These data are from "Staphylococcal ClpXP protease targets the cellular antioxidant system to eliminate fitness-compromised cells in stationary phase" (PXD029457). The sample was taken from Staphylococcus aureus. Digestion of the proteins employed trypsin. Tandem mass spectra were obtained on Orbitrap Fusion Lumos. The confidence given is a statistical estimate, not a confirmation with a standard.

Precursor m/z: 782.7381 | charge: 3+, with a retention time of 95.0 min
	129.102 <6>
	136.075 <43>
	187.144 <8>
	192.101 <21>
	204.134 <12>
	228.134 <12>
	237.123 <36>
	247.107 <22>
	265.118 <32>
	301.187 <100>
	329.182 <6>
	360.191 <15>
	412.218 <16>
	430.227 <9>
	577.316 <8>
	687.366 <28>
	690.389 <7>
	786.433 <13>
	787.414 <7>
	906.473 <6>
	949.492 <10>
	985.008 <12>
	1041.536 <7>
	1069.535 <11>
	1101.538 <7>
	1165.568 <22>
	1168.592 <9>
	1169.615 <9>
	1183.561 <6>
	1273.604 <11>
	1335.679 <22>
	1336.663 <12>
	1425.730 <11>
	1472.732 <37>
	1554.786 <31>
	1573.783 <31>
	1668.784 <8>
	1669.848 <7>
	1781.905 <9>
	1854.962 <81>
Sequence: YTINPAITHGISEYVGSIEPGK 99%
Modified residues: none | Molecular formula: C106H164N26O34 | Theoretical neutral mass: 2345.1903 Da | Error: +0.9 ppm | Share of listed intensity explained: 76% | Bonds covered: 13 of 21 | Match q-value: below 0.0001 | Organism: Staphylococcus aureus | Neutral mass: 2345.192 Da | Order not shown by the fragments: Y1-T2, P5-I7, G10-I11, S12-E13, G16-I18, G21-K22
Annotation:
y2 +GK	204.134
y3 +P	301.187
y4 +E	430.227
y7 +GSI	687.366
y8 +V	786.433
y9 +Y	949.492
y11 +SE	1165.568
y13 +GI	1335.679
y14 +H	1472.732
y15 +T	1573.783
y18 +PAI	1854.962
y19 2+ +N	985.008
y20 2+ +I	1041.536
b2 +YT	265.118
y1-H2O	129.102
y4-H2O	412.218
y16-NH3	1669.848
b2-H2O	247.107
b3-H2O	360.191
a2	237.123
int. IN	228.134
int. TIN	329.182
Imm-Y	136.075